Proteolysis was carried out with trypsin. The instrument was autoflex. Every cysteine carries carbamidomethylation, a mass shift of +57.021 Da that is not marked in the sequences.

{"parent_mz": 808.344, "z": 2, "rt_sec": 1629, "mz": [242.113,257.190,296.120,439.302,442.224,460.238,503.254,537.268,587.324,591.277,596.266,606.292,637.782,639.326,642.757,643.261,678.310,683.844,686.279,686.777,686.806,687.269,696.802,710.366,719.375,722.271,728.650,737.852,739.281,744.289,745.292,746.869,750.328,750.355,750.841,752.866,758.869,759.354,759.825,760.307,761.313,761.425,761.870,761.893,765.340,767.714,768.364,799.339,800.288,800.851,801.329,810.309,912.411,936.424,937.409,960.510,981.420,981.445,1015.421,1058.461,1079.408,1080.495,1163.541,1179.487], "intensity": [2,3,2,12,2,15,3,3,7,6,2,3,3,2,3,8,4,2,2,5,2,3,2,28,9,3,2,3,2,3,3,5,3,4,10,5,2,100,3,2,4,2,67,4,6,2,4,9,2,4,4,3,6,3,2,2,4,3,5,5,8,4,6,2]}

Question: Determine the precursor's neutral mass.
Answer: 1614.673 Da, obtained as 2 × (m/z − 1.00728).

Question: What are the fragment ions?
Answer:
  759.354 prec-H3PO4++
  460.238 y4+
  439.302 b4-H3PO4+
  799.339 prec-H2O++
  1079.408 y9+
  912.411 y8+
  765.340 y7+
  591.277 y5+
  1058.461 b9-H3PO4+
  678.310 y6+
  1080.495 y10-H3PO4+
  744.289 y12++
  442.224 y4-H2O+

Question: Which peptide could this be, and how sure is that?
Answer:
1. KKT[Phospho]VS[Phospho]FSSMPSEK, 99%

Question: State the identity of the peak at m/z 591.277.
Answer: Peak at m/z 591.277, assigned y5+: the last 5 residues (MPSEK), charge 1+.

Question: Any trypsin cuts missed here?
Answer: Yes; the enzyme missed 2, after K1 and K2.